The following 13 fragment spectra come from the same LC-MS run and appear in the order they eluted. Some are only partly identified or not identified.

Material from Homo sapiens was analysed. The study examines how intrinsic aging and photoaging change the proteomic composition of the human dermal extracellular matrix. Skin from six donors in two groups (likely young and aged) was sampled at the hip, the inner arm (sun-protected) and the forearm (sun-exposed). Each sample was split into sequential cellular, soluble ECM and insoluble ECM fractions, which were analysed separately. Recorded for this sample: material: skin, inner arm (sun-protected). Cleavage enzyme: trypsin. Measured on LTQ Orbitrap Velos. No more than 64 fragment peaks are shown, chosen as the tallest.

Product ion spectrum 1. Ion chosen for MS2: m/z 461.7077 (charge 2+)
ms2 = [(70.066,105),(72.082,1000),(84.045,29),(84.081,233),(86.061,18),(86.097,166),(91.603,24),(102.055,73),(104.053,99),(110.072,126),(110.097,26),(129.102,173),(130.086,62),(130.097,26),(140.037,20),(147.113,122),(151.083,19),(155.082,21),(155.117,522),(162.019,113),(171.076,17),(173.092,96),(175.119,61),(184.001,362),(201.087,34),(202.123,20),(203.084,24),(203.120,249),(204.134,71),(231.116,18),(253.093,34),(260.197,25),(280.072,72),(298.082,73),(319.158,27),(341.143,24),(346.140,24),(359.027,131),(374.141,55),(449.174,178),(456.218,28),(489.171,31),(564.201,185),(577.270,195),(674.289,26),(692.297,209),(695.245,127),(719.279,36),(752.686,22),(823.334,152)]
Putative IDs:
* VMDVHDGK, carrying a sodium ion in place of a proton (+21.982 Da) at an undetermined site 0.90
Fragment ions: {"147.113": "y1", "204.134": "y2", "341.143": "y3", "577.270": "y5", "692.297": "y6", "823.334": "y7", "231.116": "b2", "346.140": "b3", "719.279": "b6", "129.102": "y1-H2O", "130.086": "y1-NH3", "674.289": "y6-H2O", "203.120": "a2", "374.141": "int(VHD(na))", "489.171": "int(DVHD(na))", "72.082": "imm V", "84.081": "imm K-NH3", "104.053": "imm M", "110.072": "imm H"}

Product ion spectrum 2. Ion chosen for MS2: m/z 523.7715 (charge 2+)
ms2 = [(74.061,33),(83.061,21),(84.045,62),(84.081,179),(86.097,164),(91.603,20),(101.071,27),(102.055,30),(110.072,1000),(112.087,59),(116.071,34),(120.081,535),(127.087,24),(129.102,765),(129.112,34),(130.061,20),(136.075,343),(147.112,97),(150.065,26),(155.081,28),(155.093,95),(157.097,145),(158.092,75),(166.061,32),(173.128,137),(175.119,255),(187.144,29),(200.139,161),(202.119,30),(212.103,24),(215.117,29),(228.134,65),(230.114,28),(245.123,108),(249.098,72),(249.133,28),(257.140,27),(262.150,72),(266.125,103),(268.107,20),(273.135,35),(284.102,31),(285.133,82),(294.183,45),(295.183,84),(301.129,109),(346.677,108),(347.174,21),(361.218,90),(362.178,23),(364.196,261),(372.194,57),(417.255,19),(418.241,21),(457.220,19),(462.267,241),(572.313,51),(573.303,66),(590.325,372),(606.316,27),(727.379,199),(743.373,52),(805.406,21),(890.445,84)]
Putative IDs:
* GVFH(ox)QTVSR 0.65
Fragment ions: {"175.119": "y1", "262.150": "y2", "361.218": "y3", "462.267": "y4", "590.325": "y5", "743.373": "y6", "372.194": "y6^2", "890.445": "y7", "157.097": "b2", "457.220": "b4", "158.092": "y1-NH3", "245.123": "y2-NH3", "572.313": "y5-H2O", "573.303": "y5-NH3", "129.102": "a2", "202.119": "int(QT-CO)", "212.103": "int(QT-H2O)", "230.114": "int(QT)", "273.135": "int(FH(ox)-CO)", "301.129": "int(FH(ox))", "74.061": "imm T", "84.045": "imm Q-NH3", "101.071": "imm Q", "110.072": "imm H", "112.087": "imm R-NH3", "120.081": "imm F"}

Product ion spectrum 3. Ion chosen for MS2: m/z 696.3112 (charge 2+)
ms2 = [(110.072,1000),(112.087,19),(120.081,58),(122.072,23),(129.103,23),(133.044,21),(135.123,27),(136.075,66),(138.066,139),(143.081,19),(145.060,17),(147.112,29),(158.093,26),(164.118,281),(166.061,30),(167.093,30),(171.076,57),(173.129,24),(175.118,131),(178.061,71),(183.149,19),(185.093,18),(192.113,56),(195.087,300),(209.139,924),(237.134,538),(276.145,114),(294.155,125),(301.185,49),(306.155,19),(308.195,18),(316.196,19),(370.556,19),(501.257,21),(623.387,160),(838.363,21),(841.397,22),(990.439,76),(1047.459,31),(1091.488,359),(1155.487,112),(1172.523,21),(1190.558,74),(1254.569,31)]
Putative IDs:
* HVTSEC(cam)LGW(ox)MR 0.35
* HVTSEC(cam)LGWM(ox)R 0.10
These differ only in where the modification sits.
Fragment ions for the first candidate: {"175.118": "y1", "306.155": "y2", "838.363": "y6", "1155.487": "y9", "1254.569": "y10", "237.134": "b2", "158.093": "y1-NH3", "209.139": "a2", "110.072": "imm H", "112.087": "imm R-NH3", "133.044": "imm C(cam)"}

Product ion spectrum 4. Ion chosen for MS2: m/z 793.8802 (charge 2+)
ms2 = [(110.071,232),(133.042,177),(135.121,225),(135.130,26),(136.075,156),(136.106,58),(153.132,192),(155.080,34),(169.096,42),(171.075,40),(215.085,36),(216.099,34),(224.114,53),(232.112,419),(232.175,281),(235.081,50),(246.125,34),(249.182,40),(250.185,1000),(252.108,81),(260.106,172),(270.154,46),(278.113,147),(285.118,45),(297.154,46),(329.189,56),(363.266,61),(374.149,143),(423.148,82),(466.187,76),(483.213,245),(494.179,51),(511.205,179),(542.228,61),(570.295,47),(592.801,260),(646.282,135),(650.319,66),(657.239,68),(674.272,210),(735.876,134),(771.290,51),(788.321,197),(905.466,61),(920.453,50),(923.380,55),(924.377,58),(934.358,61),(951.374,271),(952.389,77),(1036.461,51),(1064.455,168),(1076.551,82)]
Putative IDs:
* C(cam)VNHYGGYLC(cam)LPK(+6) 0.99
Fragment ions: {"153.132": "y1", "250.185": "y2", "363.266": "y3", "1076.551": "y9", "260.106": "b2", "374.149": "b3", "511.205": "b4", "674.272": "b5", "788.321": "b7", "951.374": "b8", "1064.455": "b9", "135.121": "y1-H2O", "136.106": "y1-NH3", "232.175": "y2-H2O", "494.179": "b4-NH3", "657.239": "b5-NH3", "771.290": "b7-NH3", "934.358": "b8-NH3", "133.042": "a1", "232.112": "a2", "483.213": "a4", "923.380": "a8", "1036.461": "a9", "224.114": "int(NH-CO)", "252.108": "int(NH)", "278.113": "int(YGG)", "110.071": "imm H", "136.075": "imm Y", "924.377": "a8+i"}

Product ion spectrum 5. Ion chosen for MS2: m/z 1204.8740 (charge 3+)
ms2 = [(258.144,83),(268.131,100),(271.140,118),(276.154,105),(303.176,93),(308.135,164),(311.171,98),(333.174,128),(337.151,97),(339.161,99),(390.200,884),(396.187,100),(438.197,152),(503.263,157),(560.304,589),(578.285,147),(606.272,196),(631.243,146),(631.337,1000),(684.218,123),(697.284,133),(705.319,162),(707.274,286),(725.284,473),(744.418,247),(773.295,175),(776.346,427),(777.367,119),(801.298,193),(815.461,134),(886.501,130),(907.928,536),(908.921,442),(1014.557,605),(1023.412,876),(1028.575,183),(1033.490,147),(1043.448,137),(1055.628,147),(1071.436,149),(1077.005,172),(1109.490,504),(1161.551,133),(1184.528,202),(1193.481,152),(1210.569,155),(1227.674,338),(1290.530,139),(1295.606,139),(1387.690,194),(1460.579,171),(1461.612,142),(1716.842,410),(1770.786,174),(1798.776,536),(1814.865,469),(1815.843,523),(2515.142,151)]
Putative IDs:
* GSEGSP(ox)GHP(ox)GQP(ox)GPP(ox)GPP(ox)GAP(ox)GPC(cam)C(cam)GGVGAAAIAGIGGEK 0.35
Fragment ions: {"276.154": "y2", "333.174": "y3", "390.200": "y4", "560.304": "y6", "631.337": "y7", "744.418": "y8", "815.461": "y9", "886.501": "y10", "1014.557": "y12", "1227.674": "y15", "1387.690": "y16", "1814.865": "y20", "907.928": "y20^2", "1077.005": "y24^2", "1210.569": "y27^2", "1295.606": "y29^2", "725.284": "b8", "1023.412": "b11", "1193.481": "b13", "1290.530": "b14", "1460.579": "b16", "1798.776": "b20", "258.144": "y2-H2O", "707.274": "b8-H2O", "697.284": "a8", "268.131": "int(P(ox)GP)", "271.140": "int(GGVG)", "308.135": "int(P(ox)GH)", "396.187": "int(QP(ox)GP)", "438.197": "int(P(ox)GPP(ox)G)"}

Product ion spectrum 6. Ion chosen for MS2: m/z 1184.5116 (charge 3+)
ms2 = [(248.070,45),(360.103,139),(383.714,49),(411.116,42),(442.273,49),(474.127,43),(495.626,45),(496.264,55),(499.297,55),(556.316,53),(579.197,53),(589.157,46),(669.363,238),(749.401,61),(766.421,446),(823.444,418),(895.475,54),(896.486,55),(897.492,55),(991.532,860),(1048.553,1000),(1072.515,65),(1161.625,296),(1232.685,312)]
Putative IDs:
* DDESC(cam)PDLPHSC(cam)SC(cam)SETNEVALGPAGPP(ox)GGPGLR 0.40
Fragment ions: {"442.273": "y4", "499.297": "y5", "556.316": "y6", "669.363": "y7", "766.421": "y8", "383.714": "y8^2", "823.444": "y9", "991.532": "y11", "496.264": "y11^2", "1048.553": "y12", "1161.625": "y13", "1232.685": "y14", "360.103": "b3", "749.401": "y8-NH3", "589.157": "b5-H2O", "248.070": "int(SC(cam))"}

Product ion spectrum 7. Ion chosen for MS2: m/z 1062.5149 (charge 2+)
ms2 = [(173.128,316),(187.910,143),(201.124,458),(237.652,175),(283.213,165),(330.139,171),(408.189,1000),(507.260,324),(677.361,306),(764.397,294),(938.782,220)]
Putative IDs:
* TVISNQMC(cam)QGQLSGIVC(cam)TK 0.90
Fragment ions: {"408.189": "y3", "507.260": "y4", "677.361": "y6", "764.397": "y7", "201.124": "b2", "173.128": "a2", "330.139": "int(SNQ)"}

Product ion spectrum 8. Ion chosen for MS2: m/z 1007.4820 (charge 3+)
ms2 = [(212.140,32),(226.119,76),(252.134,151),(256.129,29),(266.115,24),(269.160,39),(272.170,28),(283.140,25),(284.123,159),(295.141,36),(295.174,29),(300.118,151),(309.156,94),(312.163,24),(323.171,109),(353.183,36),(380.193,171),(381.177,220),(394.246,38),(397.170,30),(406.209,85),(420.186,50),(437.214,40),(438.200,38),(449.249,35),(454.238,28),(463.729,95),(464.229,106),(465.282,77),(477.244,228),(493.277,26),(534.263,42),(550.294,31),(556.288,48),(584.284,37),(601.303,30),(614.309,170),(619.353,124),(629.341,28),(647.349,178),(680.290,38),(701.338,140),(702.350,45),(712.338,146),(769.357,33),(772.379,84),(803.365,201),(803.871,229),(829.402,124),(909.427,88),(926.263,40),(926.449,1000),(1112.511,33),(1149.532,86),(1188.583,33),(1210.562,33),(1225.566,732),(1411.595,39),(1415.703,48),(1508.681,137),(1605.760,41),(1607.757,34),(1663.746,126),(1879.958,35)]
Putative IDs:
* GLPGPPGAPGPQGFQGPPGEP(ox)GEPGASGPMGPR 0.40
Fragment ions: {"272.170": "y2", "614.309": "y6", "701.338": "y7", "772.379": "y8", "829.402": "y9", "926.449": "y10", "463.729": "y10^2", "1112.511": "y12", "1225.566": "y13", "1508.681": "y16", "803.365": "y17^2", "647.349": "b8", "1415.703": "b16", "312.163": "y3-NH3", "909.427": "y10-NH3", "629.341": "b8-H2O", "619.353": "a8", "226.119": "int(PQ)", "252.134": "int(PGP)", "266.115": "int(PGE-H2O)", "283.140": "int(GPQ)", "284.123": "int(PGE)", "300.118": "int(GEP(ox))", "309.156": "int(GPPG)", "323.171": "int(PPGA)", "380.193": "int(PGPQ)", "381.177": "int(PPGE)", "397.170": "int(PGEP(ox))", "406.209": "int(PGPPG)", "437.214": "int(PGPQG)", "477.244": "int(PGPPGA)", "584.284": "int(PGPQGF)", "464.229": "y10^2+i", "803.871": "y17^2+i"}

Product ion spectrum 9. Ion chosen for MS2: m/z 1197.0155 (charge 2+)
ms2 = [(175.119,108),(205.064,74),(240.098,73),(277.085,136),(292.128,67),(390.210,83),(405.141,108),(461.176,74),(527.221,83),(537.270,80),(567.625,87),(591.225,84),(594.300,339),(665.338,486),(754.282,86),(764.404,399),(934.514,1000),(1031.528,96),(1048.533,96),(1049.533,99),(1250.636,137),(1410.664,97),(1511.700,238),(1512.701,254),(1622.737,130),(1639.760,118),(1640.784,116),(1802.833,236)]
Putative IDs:
* AGM(ox)EWYQTC(cam)SNN(deam)GLVAGFQSR 0.90
* AGMEW(ox)YQTC(cam)SNN(deam)GLVAGFQSR 0.05
These differ only in where the modification sits.
Fragment ions for the first candidate: {"175.119": "y1", "390.210": "y3", "537.270": "y4", "594.300": "y5", "665.338": "y6", "764.404": "y7", "934.514": "y9", "1049.533": "y10", "1250.636": "y12", "1410.664": "y13", "1511.700": "y14", "1639.760": "y15", "1802.833": "y16", "405.141": "b4", "591.225": "b5", "754.282": "b6", "1031.528": "y10-H2O", "1622.737": "y15-NH3", "527.221": "b5-CH4SO", "205.064": "int(GM(ox))", "277.085": "int(M(ox)E)", "292.128": "int(YQ)", "1512.701": "y14+i"}

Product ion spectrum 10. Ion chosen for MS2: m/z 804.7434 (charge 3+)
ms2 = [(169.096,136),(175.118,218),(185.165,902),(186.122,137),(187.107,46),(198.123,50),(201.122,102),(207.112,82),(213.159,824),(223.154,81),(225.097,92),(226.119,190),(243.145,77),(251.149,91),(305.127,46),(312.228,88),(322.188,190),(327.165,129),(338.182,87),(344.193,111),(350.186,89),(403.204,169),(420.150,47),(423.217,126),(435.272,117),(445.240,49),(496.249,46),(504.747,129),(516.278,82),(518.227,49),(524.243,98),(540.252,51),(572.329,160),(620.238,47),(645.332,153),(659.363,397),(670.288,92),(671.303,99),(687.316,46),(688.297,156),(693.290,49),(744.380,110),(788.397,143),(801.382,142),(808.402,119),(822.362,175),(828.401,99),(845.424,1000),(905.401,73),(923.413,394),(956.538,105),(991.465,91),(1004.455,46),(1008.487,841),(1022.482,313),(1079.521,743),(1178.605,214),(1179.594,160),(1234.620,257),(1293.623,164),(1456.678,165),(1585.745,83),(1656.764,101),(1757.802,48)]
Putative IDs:
* VLVTGK(cam)TAEYDVAYGESHLFR 0.70
Fragment ions: {"175.118": "y1", "322.188": "y2", "435.272": "y3", "572.329": "y4", "659.363": "y5", "788.397": "y6", "845.424": "y7", "423.217": "y7^2", "1008.487": "y8", "504.747": "y8^2", "1079.521": "y9", "1178.605": "y10", "1293.623": "y11", "1456.678": "y12", "1585.745": "y13", "1656.764": "y14", "1757.802": "y15", "213.159": "b2", "312.228": "b3", "956.538": "b9", "1234.620": "b11", "828.401": "y7-NH3", "991.465": "y8-NH3", "185.165": "a2", "201.122": "int(VT)", "223.154": "int(HL-CO)", "225.097": "int(SH)", "243.145": "int(GK(cam))", "251.149": "int(HL)", "338.182": "int(SHL)", "344.193": "int(TGK(cam))", "445.240": "int(TGK(cam)T)"}

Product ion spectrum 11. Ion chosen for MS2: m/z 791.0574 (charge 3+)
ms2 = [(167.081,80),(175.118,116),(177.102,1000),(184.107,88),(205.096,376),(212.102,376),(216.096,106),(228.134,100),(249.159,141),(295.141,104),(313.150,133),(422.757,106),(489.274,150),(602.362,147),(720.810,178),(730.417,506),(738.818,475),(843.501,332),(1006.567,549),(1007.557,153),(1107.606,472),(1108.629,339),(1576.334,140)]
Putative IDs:
* GFFDPNTEENLTYLQLK(cam)ER 0.40
Fragment ions: {"175.118": "y1", "489.274": "y3", "602.362": "y4", "730.417": "y5", "843.501": "y6", "1006.567": "y7", "1107.606": "y8", "205.096": "b2", "177.102": "a2", "184.107": "int(PN-CO)", "212.102": "int(PN)", "216.096": "int(NT)", "228.134": "int(NL)", "295.141": "int(FF)", "313.150": "int(PNT)"}

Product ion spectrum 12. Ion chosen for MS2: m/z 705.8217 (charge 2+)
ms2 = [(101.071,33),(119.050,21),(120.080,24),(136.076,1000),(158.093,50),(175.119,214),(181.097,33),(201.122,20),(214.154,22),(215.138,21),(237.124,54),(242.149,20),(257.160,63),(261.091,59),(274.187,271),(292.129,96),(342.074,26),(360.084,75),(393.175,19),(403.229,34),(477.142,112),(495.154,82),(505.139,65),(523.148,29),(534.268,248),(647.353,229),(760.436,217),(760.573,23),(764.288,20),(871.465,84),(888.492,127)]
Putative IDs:
* C(pyrocam)DTYQLIMEVR 0.70
Fragment ions: {"175.119": "y1", "274.187": "y2", "403.229": "y3", "534.268": "y4", "647.353": "y5", "760.436": "y6", "888.492": "y7", "360.084": "b3", "523.148": "b4", "764.288": "b6", "158.093": "y1-NH3", "257.160": "y2-NH3", "871.465": "y7-NH3", "342.074": "b3-H2O", "505.139": "b4-H2O", "495.154": "a4", "214.154": "int(QL-CO)", "242.149": "int(QL)", "261.091": "int(ME)", "292.129": "int(YQ)", "393.175": "int(TYQ)", "101.071": "imm Q", "136.076": "imm Y"}

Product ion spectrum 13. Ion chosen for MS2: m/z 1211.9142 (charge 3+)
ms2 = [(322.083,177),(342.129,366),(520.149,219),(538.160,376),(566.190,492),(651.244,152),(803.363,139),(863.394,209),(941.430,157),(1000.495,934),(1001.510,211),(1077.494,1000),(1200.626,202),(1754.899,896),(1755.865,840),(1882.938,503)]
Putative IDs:
* M(ox)GYTD(-h2o)ILAVDPDEPVHGAPFYFSLPNTSPEISR 0.30
* M(ox)GYT(-h2o)DILAVDPDEPVHGAPFYFSLPNTSPEISR 0.05
These differ only in where the modification sits.
Fragment ions for the first candidate: {"1000.495": "y9", "1200.626": "y11", "1754.899": "y15", "1882.938": "y17", "566.190": "b5", "863.394": "b8", "1077.494": "b10", "1001.510": "y18-H2O^2", "342.129": "int(PDE)"}